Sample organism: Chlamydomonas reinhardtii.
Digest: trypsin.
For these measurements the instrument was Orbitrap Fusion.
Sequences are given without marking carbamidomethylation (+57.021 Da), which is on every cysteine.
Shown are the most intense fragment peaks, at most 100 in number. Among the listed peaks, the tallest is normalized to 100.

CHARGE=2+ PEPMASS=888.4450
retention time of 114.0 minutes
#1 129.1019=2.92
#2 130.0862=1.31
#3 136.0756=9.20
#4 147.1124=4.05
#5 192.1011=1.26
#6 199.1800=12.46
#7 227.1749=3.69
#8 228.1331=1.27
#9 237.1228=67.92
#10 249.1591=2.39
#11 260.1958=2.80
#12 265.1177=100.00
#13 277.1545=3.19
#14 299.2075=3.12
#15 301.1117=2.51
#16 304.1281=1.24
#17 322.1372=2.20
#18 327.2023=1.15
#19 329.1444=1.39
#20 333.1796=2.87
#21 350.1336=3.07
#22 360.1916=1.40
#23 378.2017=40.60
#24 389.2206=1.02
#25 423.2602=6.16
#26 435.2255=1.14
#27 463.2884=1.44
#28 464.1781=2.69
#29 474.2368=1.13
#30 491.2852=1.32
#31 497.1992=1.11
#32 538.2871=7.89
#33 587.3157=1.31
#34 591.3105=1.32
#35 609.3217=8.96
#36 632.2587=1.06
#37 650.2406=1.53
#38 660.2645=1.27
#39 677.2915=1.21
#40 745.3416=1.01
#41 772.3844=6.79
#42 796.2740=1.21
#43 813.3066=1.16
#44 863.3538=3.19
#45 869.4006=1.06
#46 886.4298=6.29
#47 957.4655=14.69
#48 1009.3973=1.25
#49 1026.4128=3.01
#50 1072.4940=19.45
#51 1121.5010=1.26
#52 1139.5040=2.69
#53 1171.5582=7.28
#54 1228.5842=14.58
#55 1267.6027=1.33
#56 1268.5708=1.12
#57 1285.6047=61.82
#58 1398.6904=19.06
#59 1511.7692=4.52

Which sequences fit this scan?
1. TYLIGGVDANYADYIK | near certain

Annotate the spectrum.
129.1019: y1-H2O; 130.0862: y1-NH3; 136.0756: imm(Y); 147.1124: y1; 199.1800: int LI-CO; 227.1749: int LI; 228.1331: int IGG; 237.1228: a2; 249.1591: int YL-CO; 260.1958: y2; 265.1177: b2; 277.1545: int YL; 301.1117: int DAN; 327.2023: int IGGV; 329.1444: int GGVD; 350.1336: int YAD; 360.1916: b3-H2O; 378.2017: b3; 423.2602: y3; 463.2884: a4; 464.1781: int DANY; 491.2852: b4; 538.2871: y4; 587.3157: b6-H2O; 591.3105: y5-H2O; 609.3217: y5; 772.3844: y6; 869.4006: y7-NH3; 886.4298: y7; 957.4655: y8; 1072.4940: y9; 1171.5582: y10; 1228.5842: y11; 1267.6027: y12-H2O; 1268.5708: y12-NH3; 1285.6047: y12; 1398.6904: y13; 1511.7692: y14

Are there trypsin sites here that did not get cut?
No site was missed.

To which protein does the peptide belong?
FAS1 domain-containing protein (CHLRE_09g394200v5, A0A2K3DDA0), residues 170 to 185.